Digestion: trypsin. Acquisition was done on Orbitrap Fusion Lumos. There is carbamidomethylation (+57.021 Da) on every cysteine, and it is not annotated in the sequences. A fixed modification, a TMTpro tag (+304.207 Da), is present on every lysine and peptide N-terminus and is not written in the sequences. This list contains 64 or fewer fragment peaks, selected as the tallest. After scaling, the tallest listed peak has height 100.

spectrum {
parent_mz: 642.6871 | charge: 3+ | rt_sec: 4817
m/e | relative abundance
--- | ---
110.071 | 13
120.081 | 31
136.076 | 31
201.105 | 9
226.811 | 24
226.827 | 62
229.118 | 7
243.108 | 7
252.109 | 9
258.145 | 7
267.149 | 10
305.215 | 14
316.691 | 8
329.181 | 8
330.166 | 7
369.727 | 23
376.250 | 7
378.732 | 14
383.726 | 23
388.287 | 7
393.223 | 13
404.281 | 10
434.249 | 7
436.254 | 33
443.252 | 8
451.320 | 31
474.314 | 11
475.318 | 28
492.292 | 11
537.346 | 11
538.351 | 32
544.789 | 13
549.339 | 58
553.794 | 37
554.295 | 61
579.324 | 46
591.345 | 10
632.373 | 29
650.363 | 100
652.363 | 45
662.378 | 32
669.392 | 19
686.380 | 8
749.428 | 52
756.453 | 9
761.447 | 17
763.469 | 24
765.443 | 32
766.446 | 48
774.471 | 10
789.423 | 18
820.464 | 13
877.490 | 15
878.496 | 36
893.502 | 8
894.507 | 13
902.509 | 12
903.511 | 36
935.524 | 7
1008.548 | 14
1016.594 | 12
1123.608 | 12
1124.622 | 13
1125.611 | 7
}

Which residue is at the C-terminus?
Arginine (R).

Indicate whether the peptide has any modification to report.
No modifications to list.

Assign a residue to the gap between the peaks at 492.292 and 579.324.
Gap 87.032: serine (S), residue mass 87.032.

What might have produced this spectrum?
{"MITIDGNGAVASVAFR": "99%"}

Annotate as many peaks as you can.
650.363  y6
549.339  b2
749.428  y7
579.324  y5
878.496  b5
436.254  b1
120.081  imm(F)
632.373  b3-H2O
763.469  b4
877.490  y9
305.215  cleaved tag
820.464  y8
393.223  y3
492.292  y4
443.252  internal ITID
329.181  internal AVAS
330.166  internal TID
243.108  internal NGA
935.524  b6
258.145  internal VAS